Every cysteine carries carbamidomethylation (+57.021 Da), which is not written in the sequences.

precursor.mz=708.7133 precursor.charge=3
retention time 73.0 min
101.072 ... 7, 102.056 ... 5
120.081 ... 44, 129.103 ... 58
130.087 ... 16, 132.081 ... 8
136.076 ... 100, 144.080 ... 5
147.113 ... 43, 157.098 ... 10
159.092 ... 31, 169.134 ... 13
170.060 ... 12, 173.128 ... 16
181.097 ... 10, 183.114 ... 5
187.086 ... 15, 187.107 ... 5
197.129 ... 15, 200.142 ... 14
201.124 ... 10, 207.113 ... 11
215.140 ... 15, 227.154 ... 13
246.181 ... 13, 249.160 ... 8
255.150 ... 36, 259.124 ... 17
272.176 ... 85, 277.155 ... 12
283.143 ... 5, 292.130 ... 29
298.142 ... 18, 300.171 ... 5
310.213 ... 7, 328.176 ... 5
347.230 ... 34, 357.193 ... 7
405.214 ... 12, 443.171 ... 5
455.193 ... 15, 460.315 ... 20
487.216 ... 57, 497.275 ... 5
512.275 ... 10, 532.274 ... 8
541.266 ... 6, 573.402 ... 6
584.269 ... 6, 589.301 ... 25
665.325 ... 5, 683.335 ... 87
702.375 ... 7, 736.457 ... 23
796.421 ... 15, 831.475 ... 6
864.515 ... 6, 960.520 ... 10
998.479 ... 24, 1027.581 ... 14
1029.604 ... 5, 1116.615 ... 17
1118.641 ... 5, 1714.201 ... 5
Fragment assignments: y1 (147.113), y2 (246.181), y3 (347.230), y4 (460.315), y5 (573.402), y6 (736.457), y7 (864.515), y8 (1027.581), b5 (487.216), b6 (584.269), b7 (683.335), b8 (796.421), b10 (998.479), y1-18 (129.103), y1-17 (130.087), y17-18(2+) (960.520), b3-17 (298.142), b7-18 (665.325), int(PV-28) (169.134), int(IS-28) (173.128), int(IS-18) (183.114), int(PV) (197.129), int(IS) (201.124), int(IT) (215.140), int(YL-28) (249.160), int(YL) (277.155), int(YQ) (292.130), int(PVI) (310.213), int(QYL) (405.214), int(YQY) (455.193), int(PVISD) (512.275), imm(Q) (101.072), imm(Y) (136.076)
Proposed peptides:
* ADKGDPVISDVYQYLITVK, 99%
Chemical formula: C97H154N22O31
Precursor error: +1.4 ppm
Cleavages seen: 13 of 18
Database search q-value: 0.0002
Protein match: Erythromycin esterase family protein (FUT82_07720, A0A0B7GVQ1)
Protein positions: 382-400

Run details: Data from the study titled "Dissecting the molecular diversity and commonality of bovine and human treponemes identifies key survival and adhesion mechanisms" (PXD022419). Digestion of the proteins employed trypsin. Measured on Q Exactive.